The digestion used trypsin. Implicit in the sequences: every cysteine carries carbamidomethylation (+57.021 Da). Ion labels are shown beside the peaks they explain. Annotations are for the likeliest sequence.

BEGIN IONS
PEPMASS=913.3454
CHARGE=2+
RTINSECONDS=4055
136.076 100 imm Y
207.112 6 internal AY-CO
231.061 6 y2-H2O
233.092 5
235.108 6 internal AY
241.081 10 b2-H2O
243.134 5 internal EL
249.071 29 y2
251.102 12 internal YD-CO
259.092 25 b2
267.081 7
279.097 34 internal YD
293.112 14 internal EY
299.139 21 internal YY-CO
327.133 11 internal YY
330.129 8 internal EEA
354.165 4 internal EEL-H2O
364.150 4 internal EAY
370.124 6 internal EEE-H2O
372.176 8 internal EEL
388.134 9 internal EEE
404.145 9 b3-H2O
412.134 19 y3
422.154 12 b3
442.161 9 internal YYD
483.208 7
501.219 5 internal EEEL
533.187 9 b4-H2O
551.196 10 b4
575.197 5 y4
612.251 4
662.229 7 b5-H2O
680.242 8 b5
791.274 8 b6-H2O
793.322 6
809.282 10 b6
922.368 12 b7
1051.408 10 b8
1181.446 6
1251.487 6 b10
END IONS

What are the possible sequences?
EEYEEELEEAYYDD (99%)

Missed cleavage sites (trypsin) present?
No site was missed.